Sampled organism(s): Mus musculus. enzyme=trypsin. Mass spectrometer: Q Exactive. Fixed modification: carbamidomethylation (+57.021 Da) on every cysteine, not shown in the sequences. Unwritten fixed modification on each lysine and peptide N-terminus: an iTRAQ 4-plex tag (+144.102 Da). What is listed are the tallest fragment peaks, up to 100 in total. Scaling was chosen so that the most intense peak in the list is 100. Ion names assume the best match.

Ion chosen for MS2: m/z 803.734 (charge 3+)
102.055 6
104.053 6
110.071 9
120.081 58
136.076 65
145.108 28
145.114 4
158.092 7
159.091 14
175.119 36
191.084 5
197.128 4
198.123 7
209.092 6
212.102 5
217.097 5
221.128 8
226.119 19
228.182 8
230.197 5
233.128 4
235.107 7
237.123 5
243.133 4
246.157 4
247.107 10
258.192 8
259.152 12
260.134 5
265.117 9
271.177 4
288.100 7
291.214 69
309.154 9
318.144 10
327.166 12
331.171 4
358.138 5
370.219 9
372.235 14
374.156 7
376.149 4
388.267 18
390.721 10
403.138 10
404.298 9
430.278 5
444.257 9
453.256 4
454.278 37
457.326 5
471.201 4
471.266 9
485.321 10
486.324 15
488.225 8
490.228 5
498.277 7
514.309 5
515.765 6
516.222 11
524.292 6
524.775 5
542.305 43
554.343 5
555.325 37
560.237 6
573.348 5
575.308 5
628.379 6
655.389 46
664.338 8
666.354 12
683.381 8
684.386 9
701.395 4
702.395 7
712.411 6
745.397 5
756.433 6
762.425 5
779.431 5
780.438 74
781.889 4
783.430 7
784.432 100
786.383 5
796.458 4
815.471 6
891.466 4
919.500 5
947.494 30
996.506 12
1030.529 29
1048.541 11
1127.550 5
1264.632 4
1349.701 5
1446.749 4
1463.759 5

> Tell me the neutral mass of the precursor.
2408.180 Da; that is (m/z − 1.00728) times 3.

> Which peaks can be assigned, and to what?
102.055 (Imm-E), 104.053 (Imm-M), 120.081 (Imm-F), 136.076 (Imm-Y), 145.108 (tag ion), 198.123 (internal PQ-CO), 217.097 (internal FS-H2O), 226.119 (internal PQ), 235.107 (internal FS), 237.123 (internal YT-CO), 243.133 (internal LE), 247.107 (internal YT-H2O), 265.117 (internal YT), 291.214 (y1), 309.154 (internal PQT-H2O), 327.166 (internal PQT), 370.219 (b2), 390.721 (y5^2), 453.256 (b3-H2O), 454.278 (y2), 471.266 (b3), 490.228 (internal PQTY), 514.309 (a4), 524.292 (b4-H2O), 542.305 (b4), 555.325 (y3), 655.389 (b5), 666.354 (y4-NH3), 683.381 (y4), 756.433 (a6), 762.425 (y5-H2O), 780.438 (y5), 784.432 (b6), 891.466 (y6-H2O), 919.500 (a7), 947.494 (b7), 996.506 (y7), 1030.529 (b8-H2O), 1048.541 (b8), 1127.550 (y8), 1264.632 (b10-H2O)

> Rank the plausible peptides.
PQTALEYTFSMSEPQTYK
Estimated confidence: 99%
Other possibilities: nothing close